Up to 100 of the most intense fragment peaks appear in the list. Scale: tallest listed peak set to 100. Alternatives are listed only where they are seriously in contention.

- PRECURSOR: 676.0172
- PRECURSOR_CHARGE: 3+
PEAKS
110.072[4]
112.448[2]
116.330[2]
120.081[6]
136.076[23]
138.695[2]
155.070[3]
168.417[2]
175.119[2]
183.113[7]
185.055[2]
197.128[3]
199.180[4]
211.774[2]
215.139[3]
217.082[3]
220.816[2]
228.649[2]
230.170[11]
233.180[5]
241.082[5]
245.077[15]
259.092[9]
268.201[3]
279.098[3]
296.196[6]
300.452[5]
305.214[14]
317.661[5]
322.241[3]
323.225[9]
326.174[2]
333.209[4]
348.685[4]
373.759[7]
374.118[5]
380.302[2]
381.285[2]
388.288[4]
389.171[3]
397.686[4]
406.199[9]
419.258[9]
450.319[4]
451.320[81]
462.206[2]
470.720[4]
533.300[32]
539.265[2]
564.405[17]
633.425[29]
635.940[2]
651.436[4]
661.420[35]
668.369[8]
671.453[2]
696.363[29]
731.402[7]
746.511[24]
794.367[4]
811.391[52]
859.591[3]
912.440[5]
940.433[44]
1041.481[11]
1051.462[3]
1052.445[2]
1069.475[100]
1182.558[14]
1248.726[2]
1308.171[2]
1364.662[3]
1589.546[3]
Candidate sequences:
  (+304.21)-NNYDEEIIS(+79.97)LK(+304.21) | confident, 99%
Precursor error: -0.9 ppm; Backbone bonds with an ion: 10 of 10; Stretches of unproven order: none
Ions assigned: y1 +K(+304.21) (451.320); y2 +L (564.405); y3 +S(+79.97) (731.402); b1 +(+304.21)-N (419.258); b2 +N (533.300); b3 +Y (696.363); b4 +D (811.391); b5 +E (940.433); b6 +E (1069.475); b7 +I (1182.558); y3-H3PO4 (633.425); y4-H3PO4 (746.511); y4-H3PO4²⁺ (373.759); y5-H3PO4 (859.591); b4-NH3 (794.367); b6-H2O (1051.462); b6-NH3 (1052.445); b9-H3PO4 (1364.662); a3 (668.369); a5 (912.440); a6 (1041.481); internal-DE-CO (217.082); internal-EE-H2O (241.082); internal-DE (245.077); internal-EE (259.092); internal-YD (279.098); internal-DEE (374.118); immonium Y (136.076); tag ion (305.214)

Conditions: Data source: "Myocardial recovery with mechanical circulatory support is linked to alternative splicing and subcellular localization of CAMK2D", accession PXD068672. The sample analysed here came from Homo sapiens. Recorded for this sample: material: left ventricular myocardium. The proteins were cleaved with trypsin. Source instrument: Q Exactive HF-X. The software merged each recognised isotope cluster into one peak at charge 1.